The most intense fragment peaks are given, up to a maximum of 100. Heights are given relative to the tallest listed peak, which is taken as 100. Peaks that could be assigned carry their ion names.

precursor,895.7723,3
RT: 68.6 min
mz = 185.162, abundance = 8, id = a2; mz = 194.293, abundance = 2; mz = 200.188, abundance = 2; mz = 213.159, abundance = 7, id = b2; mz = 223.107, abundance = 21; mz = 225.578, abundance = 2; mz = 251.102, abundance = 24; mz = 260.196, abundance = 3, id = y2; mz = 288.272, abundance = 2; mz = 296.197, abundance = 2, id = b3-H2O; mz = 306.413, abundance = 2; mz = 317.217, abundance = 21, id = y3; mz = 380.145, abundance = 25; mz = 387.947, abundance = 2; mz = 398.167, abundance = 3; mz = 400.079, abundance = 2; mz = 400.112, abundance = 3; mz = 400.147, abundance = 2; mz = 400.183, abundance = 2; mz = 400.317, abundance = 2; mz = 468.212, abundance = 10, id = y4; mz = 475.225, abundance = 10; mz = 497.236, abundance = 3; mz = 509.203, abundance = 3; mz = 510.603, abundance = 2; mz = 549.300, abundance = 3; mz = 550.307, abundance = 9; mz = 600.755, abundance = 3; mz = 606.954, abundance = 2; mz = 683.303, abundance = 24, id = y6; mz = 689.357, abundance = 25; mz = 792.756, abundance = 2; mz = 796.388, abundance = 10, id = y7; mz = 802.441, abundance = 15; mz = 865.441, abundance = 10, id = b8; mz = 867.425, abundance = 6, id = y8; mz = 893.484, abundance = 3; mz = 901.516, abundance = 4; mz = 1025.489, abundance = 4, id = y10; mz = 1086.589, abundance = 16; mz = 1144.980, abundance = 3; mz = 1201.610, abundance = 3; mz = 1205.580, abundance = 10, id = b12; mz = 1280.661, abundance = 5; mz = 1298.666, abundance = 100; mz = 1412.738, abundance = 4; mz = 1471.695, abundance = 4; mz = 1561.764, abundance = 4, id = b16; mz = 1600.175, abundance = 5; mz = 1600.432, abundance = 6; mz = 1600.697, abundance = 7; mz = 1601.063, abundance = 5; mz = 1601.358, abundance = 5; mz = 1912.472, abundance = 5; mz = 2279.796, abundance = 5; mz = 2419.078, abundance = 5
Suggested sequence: VLTVEDHAPEGGIGDAVSAALSQC(+47.98)GIK
Reliability: 0.40
Other candidates: something else, 0.60
Neutral mass: 2684.295 Da

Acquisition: The sample was taken from Schistosoma mansoni. Sample details: material: esophageal fragment of adult worm; time: adult, 45 days after mouse infection. The digest was prepared with trypsin. The instrument in this experiment was Q Exactive HF.